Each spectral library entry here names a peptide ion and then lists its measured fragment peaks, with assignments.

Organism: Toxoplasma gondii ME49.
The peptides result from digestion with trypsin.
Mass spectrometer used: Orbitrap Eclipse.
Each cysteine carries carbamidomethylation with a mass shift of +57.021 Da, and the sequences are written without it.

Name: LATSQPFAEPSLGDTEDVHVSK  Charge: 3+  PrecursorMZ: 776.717
110.071 15 imm(H)
120.081 13 imm(F)
129.101 10 y_1-H2O
157.133 26 a_2
167.081 11
171.076 16
173.092 12
181.499 36
185.092 12
185.128 30 b_2
189.088 12
201.088 11
216.098 17
217.134 40
234.146 24 y_2
237.135 15
245.129 34
276.168 16 y_5-H2O 2+
286.176 22 b_3
288.122 11
299.135 15
316.167 49 int(PFA)
333.215 17 y_3
348.157 13 int(FAE)
355.198 14 b_4-H2O
372.223 13
417.214 15
445.210 57 int(PFAE)
466.231 10
470.276 21 y_4
483.257 12 b_5-H2O
501.267 16 b_5
569.343 23 y_5
570.337 11
684.361 16 y_6
685.376 11
692.338 15 y_13 2+
692.847 47
748.356 12 y_14-NH3 2+
813.406 11 y_7
814.408 14
854.363 14
914.446 39 y_8
915.448 52
927.468 12 b_9-H2O
941.483 26
979.465 13
1029.485 11 y_9
1030.488 17
1051.466 11
1053.481 11
1066.528 28
1086.508 49 y_10
1087.510 64 y_10 isotope
1150.522 10
1151.540 13
1152.556 13
1153.516 13
1200.596 16
1287.631 15
1366.671 14 y_13-NH3
1383.679 56 y_13
1384.681 100
1584.749 11
Assignment confidence: 0.99